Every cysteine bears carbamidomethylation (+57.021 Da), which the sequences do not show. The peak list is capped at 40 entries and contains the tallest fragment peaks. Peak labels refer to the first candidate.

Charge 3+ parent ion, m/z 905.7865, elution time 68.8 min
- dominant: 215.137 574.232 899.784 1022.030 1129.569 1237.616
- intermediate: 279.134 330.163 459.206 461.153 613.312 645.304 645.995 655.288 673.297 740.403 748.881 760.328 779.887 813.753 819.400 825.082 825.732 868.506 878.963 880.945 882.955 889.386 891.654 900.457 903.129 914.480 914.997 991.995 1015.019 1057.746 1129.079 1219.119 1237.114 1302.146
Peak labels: 279.134 (y2 +PY); 740.403 (y6); 868.506 (y7 +K); 748.881 (y13++); 878.963 (y15++ +FL); 914.480 (y16++ +A); 1022.030 (y18++ +SQ); 1129.079 (y20++ +DV); 1237.114 (y22++ +SE); 330.163 (b3 +LES); 459.206 (b4 +E); 574.232 (b5 +D); 673.297 (b6 +V); 760.328 (b7 +S); 1219.119 (b22++); 655.288 (b6-H2O); 215.137 (a2); 645.304 (a6); 899.784 (prec-H2O+++); 1237.616 (y22++ M+1)
Likeliest peptide: LESEDVSQAFLEAVAEEKPHVKPY
Conf.: 99%
Also possible: -
Modifications: none
Molecular formula: C122H187N29O41
Theoretical neutral mass: 2714.3439 Da
Matched intensity: 62%
Measured neutral mass: 2714.338 Da

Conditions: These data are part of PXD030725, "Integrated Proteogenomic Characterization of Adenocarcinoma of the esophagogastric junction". The sample was taken from Homo sapiens. Recorded for this sample: material: esophagogastric junction tissue. Digestion enzyme: trypsin. Measurements were performed with autoflex as the instrument.